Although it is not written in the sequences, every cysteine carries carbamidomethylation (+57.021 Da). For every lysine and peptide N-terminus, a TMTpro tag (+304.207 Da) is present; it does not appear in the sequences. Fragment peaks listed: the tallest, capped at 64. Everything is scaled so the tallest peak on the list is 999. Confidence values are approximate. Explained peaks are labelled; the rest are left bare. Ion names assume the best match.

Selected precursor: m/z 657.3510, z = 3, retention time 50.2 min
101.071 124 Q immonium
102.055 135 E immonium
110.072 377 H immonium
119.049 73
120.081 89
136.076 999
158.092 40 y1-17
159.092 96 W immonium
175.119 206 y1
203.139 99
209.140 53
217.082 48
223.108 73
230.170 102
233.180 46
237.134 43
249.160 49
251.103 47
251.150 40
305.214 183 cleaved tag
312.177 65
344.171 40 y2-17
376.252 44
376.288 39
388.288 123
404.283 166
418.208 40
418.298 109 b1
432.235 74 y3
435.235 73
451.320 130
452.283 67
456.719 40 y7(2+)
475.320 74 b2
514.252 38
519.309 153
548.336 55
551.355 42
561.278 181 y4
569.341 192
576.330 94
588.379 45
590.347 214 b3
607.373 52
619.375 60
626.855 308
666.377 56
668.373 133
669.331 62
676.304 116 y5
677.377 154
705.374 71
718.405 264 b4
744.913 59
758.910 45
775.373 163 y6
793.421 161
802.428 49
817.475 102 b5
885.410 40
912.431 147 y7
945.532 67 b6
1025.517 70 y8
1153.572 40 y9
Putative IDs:
* LGDQVQLHVDEAWR, probability 0.99
Modified residues: only the fixed ones
Molecular formula: C81[13C]7H137N23[15N]2O26
Monoisotopic mass: 1969.0342 Da
Bond coverage: 12 of 13
Source protein: Alanine--tRNA ligase, mitochondrial (AARS2, Q5JTZ9)
Precursor neutral mass: 1969.031 Da
Residues whose order the peaks leave open: A12-W13

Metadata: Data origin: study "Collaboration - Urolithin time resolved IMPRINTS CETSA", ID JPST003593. organism=Homo sapiens. Peptides were generated by digestion with trypsin. How were the spectra acquired? On Q Exactive, using HCD.